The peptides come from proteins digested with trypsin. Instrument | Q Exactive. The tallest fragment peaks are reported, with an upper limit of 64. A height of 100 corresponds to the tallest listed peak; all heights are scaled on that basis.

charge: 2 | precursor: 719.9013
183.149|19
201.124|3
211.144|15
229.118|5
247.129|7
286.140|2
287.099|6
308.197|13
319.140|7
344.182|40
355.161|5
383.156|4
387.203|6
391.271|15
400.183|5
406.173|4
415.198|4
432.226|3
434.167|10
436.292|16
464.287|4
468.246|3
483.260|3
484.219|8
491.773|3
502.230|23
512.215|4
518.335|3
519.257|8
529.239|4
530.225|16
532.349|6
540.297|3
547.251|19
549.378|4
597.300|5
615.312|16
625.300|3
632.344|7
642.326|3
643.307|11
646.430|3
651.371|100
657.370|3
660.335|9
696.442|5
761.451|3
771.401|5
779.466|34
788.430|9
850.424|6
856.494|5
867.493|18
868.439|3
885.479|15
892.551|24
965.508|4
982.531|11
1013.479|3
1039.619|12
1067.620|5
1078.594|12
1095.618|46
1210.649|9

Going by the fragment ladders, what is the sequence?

Given a precursor m/z of 719.9013 and a charge of 2+, the neutral mass equals 1437.788 Da.

The y-ion series, read from the C-terminus, with a start of 19.018 (water plus a proton):
y2 247.129: +228.111 = a gap consistent with D + L/I, or E + V, or M + P
y3 344.182: +97.053 = P
y(n) 651.371: +307.189 = an open gap
y(n) 779.466: +128.095 = K
y(n) 892.551: +113.085 = L/I
y(n) 1039.619: +147.068 = F
Final y -> MH+: 399.18 = an open gap

b-ion ladder, read starting at the N-terminus, from a single proton (1.007):
b2 229.118: +228.111 = a gap consistent with D + L/I, or E + V, or M + P
b3 286.140: +57.022 = G
b4 400.183: +114.043 = N
b5 547.251: +147.068 = F
b6 660.335: +113.084 = L/I
b7 788.430: +128.095 = K
b8 885.479: +97.049 = P
b9 982.531: +97.052 = P
b10 1095.618: +113.087 = L/I
From: last b ion; to: whole peptide (MH+ - H2O); difference: 325.17 = an open gap

Sequence with mass gaps: [228.111]GNFLKPPLP[228.111]. L is written for L/I.

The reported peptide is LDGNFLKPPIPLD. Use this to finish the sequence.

LD accounts for the 228.111 gap (calc. 228.111).
LD accounts for the 228.111 gap (calc. 228.111).
Total: 1437.787 Da calculated, 1437.788 Da from the precursor.

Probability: 0.99
Assignments: 183.15 is PI-CO internal, 201.12 is a2, 211.14 is PI internal, 229.12 is b2, 247.13 is y2, 286.14 is b3, 287.10 is DGN internal, 308.20 is PPI internal, 319.14 is GNF internal, 344.18 is y3, 383.16 is b4-NH3, 400.18 is b4, 432.23 is GNFL internal, 434.17 is DGNF internal, 436.29 is LKPP internal, 483.26 is b9-NH3 2+, 491.77 is b9 2+, 518.34 is PPIPL internal, 519.26 is a5, 529.24 is b5-H2O, 530.23 is b5-NH3, 547.25 is b5, 632.34 is a6, 642.33 is b6-H2O, 643.31 is b6-NH3, 651.37 is y6, 660.34 is b6, 761.45 is y7-H2O, 771.40 is b7-NH3, 779.47 is y7, 788.43 is b7, 885.48 is b8, 892.55 is y8, 965.51 is b9-NH3, 982.53 is b9, 1039.62 is y9, 1067.62 is a10, 1078.59 is b10-NH3, 1095.62 is b10